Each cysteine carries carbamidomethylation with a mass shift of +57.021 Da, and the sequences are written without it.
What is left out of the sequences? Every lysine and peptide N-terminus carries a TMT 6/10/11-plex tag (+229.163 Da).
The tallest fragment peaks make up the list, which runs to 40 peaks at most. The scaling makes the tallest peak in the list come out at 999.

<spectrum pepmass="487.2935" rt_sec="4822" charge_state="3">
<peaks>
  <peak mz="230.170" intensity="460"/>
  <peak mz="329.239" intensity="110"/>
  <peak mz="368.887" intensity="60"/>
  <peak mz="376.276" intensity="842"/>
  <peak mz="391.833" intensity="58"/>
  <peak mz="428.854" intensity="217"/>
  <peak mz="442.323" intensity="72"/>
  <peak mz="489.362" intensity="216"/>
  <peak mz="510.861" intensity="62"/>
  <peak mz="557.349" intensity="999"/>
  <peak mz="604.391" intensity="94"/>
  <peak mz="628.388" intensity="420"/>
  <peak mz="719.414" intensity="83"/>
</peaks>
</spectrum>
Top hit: VLDALDDIK (0.99)
Modified residues: only the fixed ones
Molecular formula: C60[13C]8H116N12[15N]2O20
Theoretical neutral mass: 1458.8699 Da
Cleavages seen: 8 of 8
From protein: Carbonic anhydrase (cahz, Q92051)
Residues: 159-167
Order taken from the database: none
Labelled peaks: 557.349 b3; 376.276 y1; 230.170 cleaved tag; 628.388 b4; 489.362 y2; 329.239 b1; 604.391 y3; 719.414 y4; 442.323 b2

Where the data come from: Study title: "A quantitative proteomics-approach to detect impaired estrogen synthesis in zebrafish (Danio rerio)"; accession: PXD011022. Organism: Danio rerio. Conditions of this sample: material: liver; time: 21 days exposure. Protease for the digest: trypsin. MS instrument: Q Exactive.